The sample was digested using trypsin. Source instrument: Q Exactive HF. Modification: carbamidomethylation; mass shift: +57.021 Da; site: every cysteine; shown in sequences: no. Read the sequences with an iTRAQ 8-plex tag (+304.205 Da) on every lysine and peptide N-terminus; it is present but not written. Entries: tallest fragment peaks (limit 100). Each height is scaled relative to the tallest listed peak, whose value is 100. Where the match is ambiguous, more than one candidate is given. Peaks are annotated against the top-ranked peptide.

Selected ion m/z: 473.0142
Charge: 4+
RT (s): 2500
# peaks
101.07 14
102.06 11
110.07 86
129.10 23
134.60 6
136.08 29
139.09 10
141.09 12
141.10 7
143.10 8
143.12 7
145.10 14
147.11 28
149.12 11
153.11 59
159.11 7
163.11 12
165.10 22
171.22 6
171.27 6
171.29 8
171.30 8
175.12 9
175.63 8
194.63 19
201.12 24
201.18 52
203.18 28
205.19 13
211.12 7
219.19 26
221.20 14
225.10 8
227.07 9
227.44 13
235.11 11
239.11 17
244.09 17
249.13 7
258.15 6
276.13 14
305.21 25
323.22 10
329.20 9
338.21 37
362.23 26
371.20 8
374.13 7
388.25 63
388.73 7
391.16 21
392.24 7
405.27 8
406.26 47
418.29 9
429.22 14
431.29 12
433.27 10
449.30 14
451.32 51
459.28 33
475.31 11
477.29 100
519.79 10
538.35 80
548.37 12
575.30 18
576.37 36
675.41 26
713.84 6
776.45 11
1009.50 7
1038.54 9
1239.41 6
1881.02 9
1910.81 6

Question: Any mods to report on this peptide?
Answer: No, none.

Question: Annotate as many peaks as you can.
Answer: 451.32: y(1) +K, 538.35: y(2) +S, 675.41: y(3) +H, 338.21: y(3)++, 776.45: y(4) +T, 388.73: y(4)++, 1038.54: y(6) +DF, 406.26: b(1) +T, 477.29: b(2) +A, 576.37: b(3) +V, 329.20: y(3)-H2O++, 575.30: y(7)-NH3++, 459.28: b(2)-H2O, 449.30: a(2), 548.37: a(3), 239.11: internal TH, 244.09: internal QD, 276.13: internal FQ, 391.16: internal FQD, 101.07: Q immonium, 110.07: H immonium, 305.21: tag ion

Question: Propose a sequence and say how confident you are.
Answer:
1) TAVFQDFTHSK, 99%

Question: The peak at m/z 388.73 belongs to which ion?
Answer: It is y(4)++ at m/z 388.73: the last 4 residues (THSK), charge 2+.

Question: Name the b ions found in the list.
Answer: b1, b2 and b3.

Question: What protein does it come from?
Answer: ATP-dependent RNA helicase (DDX31, A0A452FBS9), residues 470 to 480 (shared; other genes: 3).